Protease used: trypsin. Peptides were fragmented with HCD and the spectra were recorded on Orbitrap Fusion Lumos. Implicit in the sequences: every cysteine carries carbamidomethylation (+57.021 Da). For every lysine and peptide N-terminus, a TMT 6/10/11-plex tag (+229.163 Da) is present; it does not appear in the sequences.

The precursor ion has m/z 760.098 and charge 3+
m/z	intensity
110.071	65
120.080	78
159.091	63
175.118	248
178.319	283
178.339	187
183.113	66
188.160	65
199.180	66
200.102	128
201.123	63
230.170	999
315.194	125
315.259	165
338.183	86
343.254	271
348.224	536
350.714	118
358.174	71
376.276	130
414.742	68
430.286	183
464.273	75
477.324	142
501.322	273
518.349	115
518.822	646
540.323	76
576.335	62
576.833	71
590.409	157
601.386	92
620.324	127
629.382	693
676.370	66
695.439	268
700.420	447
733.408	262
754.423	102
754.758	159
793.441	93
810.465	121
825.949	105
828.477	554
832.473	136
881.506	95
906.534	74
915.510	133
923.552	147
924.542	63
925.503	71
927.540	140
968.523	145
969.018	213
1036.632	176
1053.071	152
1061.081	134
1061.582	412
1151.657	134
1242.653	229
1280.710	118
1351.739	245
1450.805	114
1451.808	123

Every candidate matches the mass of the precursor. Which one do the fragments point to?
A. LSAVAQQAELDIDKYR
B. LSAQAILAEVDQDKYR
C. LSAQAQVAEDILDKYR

LSAQAQVAEDILDKYR, choice C. b and y ions matched to peaks: 16 for A, 12 for B and 23 for C.

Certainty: confident, 99%
Peak assignments: 175.118 [y(1) +R]; 338.183 [y(2) +Y]; 695.439 [y(3) +K]; 348.224 [y(3)^2+]; 810.465 [y(4) +D]; 923.552 [y(5) +L]; 1036.632 [y(6) +I]; 518.822 [y(6)^2+]; 1151.657 [y(7) +D]; 576.335 [y(7)^2+]; 1280.710 [y(8) +E]; 1351.739 [y(9) +A]; 676.370 [y(9)^2+]; 1450.805 [y(10) +V]; 968.523 [y(15)^2+]; 343.254 [b(1) +L]; 430.286 [b(2) +S]; 501.322 [b(3) +A]; 629.382 [b(4) +Q]; 700.420 [b(5) +A]; 828.477 [b(6) +Q]; 927.540 [b(7) +V]; 1242.653 [b(10) +AED]; 793.441 [y(4)-17]; 906.534 [y(5)-17]; 1451.808 [b(12)-17]; 315.259 [a(1)]; 601.386 [a(4)]; 754.423 [precursor-17^3+]; 200.102 [int(AQ)]; 358.174 [int(SAQA)]; 230.170 [cleaved tag]; 576.833 [y(7)^2+ M+1]; 754.758 [precursor-17^3+ M+1]; 969.018 [y(15)^2+ M+1]